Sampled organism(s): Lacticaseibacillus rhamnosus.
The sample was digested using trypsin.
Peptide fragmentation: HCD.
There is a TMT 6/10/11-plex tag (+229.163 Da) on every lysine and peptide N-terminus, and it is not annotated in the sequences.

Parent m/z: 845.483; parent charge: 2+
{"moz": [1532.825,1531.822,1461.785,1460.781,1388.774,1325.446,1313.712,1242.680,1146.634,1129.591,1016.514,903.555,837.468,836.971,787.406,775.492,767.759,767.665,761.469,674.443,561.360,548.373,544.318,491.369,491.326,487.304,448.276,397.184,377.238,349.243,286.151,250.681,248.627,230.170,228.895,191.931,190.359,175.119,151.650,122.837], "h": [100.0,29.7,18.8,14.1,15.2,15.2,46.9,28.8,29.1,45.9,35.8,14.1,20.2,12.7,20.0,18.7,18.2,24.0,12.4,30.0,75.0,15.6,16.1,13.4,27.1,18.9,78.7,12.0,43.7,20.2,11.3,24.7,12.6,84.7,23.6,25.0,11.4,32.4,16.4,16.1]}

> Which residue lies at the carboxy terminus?
Arginine, i.e. R.

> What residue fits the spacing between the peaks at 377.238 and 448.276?
The gap is 71.038, which matches alanine (A), residue mass 71.037.

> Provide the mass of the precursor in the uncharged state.
Neutral mass: 1688.951 Da; formula: (m/z − 1.00728) × 2.

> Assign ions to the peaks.
mz,ion
175.119,y(1)
230.170,intact tag
286.151,y(2)-NH3
349.243,a(1)
377.238,b(1)
448.276,b(2)
544.318,y(4)
561.360,b(3)
674.443,b(4)
775.492,b(5)
787.406,y(7)
836.971,prec-NH3^2
837.468,prec-NH3^2 M+1
903.555,b(6)
1016.514,y(9)
1129.591,y(10)
1146.634,b(9)
1242.680,y(11)
1313.712,y(12)

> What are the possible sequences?
FAILTQGGEIQQR (secure)

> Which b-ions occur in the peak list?
b1, b2, b3, b4, b5, b6 and b9.

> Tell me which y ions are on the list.
y1, y4, y7, y9, y10, y11 and y12.

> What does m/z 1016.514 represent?
The identity of the m/z 1016.514 peak is y(9): the last 9 residues (TQGGEIQQR), charge 1+.